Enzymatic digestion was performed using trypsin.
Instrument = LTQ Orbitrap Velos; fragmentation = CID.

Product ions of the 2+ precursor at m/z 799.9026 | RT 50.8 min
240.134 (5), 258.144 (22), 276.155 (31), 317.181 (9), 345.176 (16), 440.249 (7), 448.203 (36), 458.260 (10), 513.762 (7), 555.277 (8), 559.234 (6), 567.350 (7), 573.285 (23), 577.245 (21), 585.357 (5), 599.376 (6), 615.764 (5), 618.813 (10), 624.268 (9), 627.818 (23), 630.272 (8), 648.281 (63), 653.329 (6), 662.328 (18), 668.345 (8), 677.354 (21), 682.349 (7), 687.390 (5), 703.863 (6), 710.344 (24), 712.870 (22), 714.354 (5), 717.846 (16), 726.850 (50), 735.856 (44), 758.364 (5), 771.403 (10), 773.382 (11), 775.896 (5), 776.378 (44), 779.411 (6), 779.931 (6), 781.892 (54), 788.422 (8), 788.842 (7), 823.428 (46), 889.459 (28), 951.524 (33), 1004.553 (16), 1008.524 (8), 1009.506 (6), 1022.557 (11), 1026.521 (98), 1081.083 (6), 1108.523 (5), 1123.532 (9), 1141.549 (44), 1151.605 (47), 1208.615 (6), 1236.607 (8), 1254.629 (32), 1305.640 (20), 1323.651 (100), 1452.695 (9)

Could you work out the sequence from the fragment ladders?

The precursor is at m/z 799.9026, its charge is 2+, and its neutral mass is 1597.791 Da.

In the y series, reading runs from the C-terminus and begins at water plus a proton (19.018):
y2 276.155: +257.137 = a gap that fits E + K, or R + T (order open)
y4 448.203: +172.048 = a gap that fits D + G (order open)
y5 577.245: +129.042 = E
y6 648.281: +71.036 = A
y7 776.378: +128.097 = K
y8 889.459: +113.081 = L/I
y9 1026.521: +137.062 = H
y10 1141.549: +115.028 = D
y11 1254.629: +113.080 = L/I
Interval from the last y ion to the full peptide (MH+): 344.17 = a stretch of undetermined residues

b series read N-terminus first; origin at a proton (1.007):
b(n) 345.176: +344.169 = a stretch of undetermined residues
b(n) 458.260: +113.084 = L/I
b(n) 573.285: +115.025 = D
b(n) 710.344: +137.059 = H
b(n) 823.428: +113.084 = L/I
b(n) 951.524: +128.096 = K
b(n) 1022.557: +71.033 = A
b(n) 1151.605: +129.048 = E
b(n) 1208.615: +57.010 = G
b(n) 1323.651: +115.036 = D
b(n) 1452.695: +129.044 = perhaps E
Delta (MH+ - H2O - last b): 128.09 = K

Putting the steps together: <gap 344.169>LDHLKAEGD<gap 129.044>K. This is not a full sequence. L is written for L/I.

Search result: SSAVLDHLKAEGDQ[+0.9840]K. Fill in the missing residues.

SSAV weighs 344.170, for the gap of 344.169.
Q[+0.9840] weighs 129.043, for the gap of 129.044.
Peptide mass: 1597.795 Da (calculated).

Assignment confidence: 0.99
Annotation:
258.144  y2-H2O
276.155  y2
317.181  a4
345.176  b4
440.249  b5-H2O
448.203  y4
458.260  b5
513.762  y9²⁺
555.277  b6-H2O
559.234  y5-H2O
573.285  b6
577.245  y5
618.813  y11-H2O²⁺
627.818  y11²⁺
630.272  y6-H2O
648.281  y6
653.329  b13-H2O²⁺
662.328  b13²⁺
668.345  y12-H2O²⁺
677.354  y12²⁺
682.349  a7
703.863  y13-H2O²⁺
710.344  b7
712.870  y13²⁺
717.846  b14-H2O²⁺
726.850  b14²⁺
758.364  y7-H2O
776.378  y7
823.428  b8
889.459  y8
951.524  b9
1004.553  b10-H2O
1022.557  b10
1026.521  y9
1123.532  y10-H2O
1141.549  y10
1151.605  b11
1208.615  b12
1254.629  y11
1305.640  b13-H2O
1323.651  b13
1452.695  b14